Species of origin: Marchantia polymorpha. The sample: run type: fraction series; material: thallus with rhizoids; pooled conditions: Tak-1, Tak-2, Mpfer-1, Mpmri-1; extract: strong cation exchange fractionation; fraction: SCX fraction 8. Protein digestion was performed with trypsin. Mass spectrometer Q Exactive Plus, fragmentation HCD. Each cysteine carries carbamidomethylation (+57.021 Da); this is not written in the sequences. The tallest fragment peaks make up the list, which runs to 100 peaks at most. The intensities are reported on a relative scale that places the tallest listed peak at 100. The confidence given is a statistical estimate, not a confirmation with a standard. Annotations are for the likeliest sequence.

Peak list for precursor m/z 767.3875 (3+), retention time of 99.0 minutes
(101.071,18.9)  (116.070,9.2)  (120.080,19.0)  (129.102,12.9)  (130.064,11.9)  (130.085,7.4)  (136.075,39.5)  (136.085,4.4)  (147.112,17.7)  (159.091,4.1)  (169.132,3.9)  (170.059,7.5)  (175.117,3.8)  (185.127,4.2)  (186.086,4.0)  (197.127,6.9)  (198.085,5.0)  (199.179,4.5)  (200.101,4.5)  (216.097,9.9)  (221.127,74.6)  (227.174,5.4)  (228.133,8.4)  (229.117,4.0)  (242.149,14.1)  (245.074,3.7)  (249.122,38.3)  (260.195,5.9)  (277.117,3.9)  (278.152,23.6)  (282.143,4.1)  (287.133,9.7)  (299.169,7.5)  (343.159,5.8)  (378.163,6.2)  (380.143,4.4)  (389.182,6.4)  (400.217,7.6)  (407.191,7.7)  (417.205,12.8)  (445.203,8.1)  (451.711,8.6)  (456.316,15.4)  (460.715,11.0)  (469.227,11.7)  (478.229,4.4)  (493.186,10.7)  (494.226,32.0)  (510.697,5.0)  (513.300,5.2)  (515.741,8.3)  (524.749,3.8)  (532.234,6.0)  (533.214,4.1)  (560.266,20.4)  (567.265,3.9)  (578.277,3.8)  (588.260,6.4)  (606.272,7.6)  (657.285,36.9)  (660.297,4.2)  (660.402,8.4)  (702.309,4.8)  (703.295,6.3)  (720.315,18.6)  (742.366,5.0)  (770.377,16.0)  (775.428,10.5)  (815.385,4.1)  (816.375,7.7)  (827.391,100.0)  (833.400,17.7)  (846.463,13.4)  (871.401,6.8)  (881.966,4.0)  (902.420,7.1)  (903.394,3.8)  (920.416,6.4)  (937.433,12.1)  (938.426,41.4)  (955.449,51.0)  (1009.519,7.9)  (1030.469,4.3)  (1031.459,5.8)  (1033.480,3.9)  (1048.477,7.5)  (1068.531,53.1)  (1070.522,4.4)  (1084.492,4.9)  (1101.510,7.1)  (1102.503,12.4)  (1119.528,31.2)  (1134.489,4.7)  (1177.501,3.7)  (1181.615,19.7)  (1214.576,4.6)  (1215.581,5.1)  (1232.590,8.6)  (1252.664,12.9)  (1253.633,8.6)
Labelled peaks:
147.112,y1 +K
278.152,y2 +M
407.191,y3 +E
494.226,y4 +S
657.285,y5 +Y
770.377,y6 +L
827.391,y7 +G
955.449,y8 +Q
478.229,y8++
1068.531,y9 +L
1181.615,y10 +L
1252.664,y11 +A
249.122,b2 +TF
378.163,b3 +E
493.186,b4 +D
606.272,b5 +L
720.315,b6 +N
833.400,b7 +L
1048.477,b9 +SQ
1119.528,b10 +A
129.102,y1-H2O
130.085,y1-NH3
389.182,y3-H2O
937.433,y8-H2O
938.426,y8-NH3
469.227,y8-H2O++
588.260,b5-H2O
702.309,b6-H2O
703.295,b6-NH3
815.385,b7-H2O
816.375,b7-NH3
902.420,b8-H2O
903.394,b8-NH3
1030.469,b9-H2O
1031.459,b9-NH3
1101.510,b10-H2O
1102.503,b10-NH3
1215.581,b11-NH3
221.127,a2
578.277,a5
185.127,int. AL
186.086,int. QG
198.085,int. SQ-H2O
199.179,int. LL-CO
200.101,int. QA
216.097,int. SQ
227.174,int. LL
228.133,int. LN
229.117,int. DL
242.149,int. LQ
245.074,int. ED
277.117,int. FE
287.133,int. SQA
299.169,int. LQG
343.159,int. DLN
380.143,int. YSE
400.217,int. LSQA
101.071,immonium Q
120.080,immonium F
136.075,immonium Y
Best candidate: TFEDLNLSQALLQGLYSEMK (firm)
Molecular formula: C102H162N24O34S; Precursor mass error: +0.0 ppm; Intensity explained: 77%; Bond coverage: 17 of 19; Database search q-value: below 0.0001; Organism: Marchantia polymorpha; Measured neutral mass: 2299.141 Da; Order taken from the database: T1-F2, S8-Q9